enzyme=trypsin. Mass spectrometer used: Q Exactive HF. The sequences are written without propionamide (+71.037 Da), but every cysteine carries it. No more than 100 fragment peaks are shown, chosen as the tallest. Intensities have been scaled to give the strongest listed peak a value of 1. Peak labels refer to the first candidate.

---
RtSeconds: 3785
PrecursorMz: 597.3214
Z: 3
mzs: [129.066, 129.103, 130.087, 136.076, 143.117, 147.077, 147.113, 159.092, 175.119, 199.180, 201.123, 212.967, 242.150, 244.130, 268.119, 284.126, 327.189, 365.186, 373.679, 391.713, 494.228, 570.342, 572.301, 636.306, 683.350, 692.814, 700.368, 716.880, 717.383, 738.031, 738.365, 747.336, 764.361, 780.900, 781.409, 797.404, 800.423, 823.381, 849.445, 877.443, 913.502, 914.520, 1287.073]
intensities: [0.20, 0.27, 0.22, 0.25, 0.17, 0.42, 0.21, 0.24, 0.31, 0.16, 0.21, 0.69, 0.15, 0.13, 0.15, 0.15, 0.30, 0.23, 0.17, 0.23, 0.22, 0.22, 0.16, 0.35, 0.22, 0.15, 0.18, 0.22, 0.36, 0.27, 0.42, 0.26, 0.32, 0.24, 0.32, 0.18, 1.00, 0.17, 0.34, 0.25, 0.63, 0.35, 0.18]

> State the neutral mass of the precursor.
1788.942 Da. Working: subtract the proton mass 1.00728 from the m/z, then multiply by 3.

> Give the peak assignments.
y1-H2O 129.103, y1-NH3 130.087, y1 147.113, GSV internal 244.130, b7-H2O^2 327.189, y3 365.186, y7-H2O^2 373.679, b8-H2O^2 391.713, y4 494.228, b6 570.342, y6-CH4SO 572.301, y6 636.306, y7-CH4SO 700.368, y7-NH3 747.336, y7 764.361, b8 800.423, y8 877.443, b9 913.502

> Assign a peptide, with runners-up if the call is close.
RVAGSVTELIQAAEAM(+15.99)K 99%

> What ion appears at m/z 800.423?
Assignment for m/z 800.423: b8, i.e. the first 8 residues (RVAGSVTE), charge 1+.

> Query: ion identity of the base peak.
The peak at m/z 800.423 is b8: the first 8 residues (RVAGSVTE), charge 1+.